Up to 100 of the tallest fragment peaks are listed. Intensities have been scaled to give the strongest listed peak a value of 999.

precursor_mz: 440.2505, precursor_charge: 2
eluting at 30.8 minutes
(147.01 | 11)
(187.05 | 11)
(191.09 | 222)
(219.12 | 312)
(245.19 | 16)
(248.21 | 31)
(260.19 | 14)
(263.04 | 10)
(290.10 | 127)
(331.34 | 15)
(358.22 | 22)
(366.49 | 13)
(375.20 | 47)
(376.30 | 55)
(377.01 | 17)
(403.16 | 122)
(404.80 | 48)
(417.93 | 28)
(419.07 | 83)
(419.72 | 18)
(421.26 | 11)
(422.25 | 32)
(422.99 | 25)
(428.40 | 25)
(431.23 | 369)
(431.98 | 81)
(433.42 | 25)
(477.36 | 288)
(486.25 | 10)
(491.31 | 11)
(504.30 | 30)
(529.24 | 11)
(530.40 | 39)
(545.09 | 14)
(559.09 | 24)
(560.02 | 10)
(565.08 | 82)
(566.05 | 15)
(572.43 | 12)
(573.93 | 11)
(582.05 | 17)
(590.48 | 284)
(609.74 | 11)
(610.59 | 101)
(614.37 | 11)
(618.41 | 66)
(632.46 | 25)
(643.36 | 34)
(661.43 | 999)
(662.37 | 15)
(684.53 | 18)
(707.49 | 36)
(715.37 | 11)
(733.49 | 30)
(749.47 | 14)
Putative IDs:
* AFALTQTK (confidence 0.99)
Modifications: none | Calculated monoisotopic mass: 878.4862 Da | Share of listed intensity explained: 76% | Cleavages seen: 7 of 7
Assignments:
- 661.43: y6
- 431.23: parent-H2O 2+
- 219.12: b2
- 477.36: y4
- 590.48: y5
- 191.09: a2
- 290.10: b3
- 403.16: b4
- 376.30: y3
- 404.80: y7 2+
- 375.20: a4
- 643.36: y6-H2O
- 248.21: y2
- 504.30: b5
- 733.49: b7
- 632.46: b6
- 358.22: y3-H2O
- 662.37: y6 M+1

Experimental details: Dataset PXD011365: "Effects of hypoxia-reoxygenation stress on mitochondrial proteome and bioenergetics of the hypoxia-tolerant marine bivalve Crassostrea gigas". Derived from Magallana gigas. The sample: material: gill mitochondria. Proteins were subjected to digestion with trypsin. Which fragmentation method? CID. Fragments were measured at unit resolution, so match them within 0.5 m/z.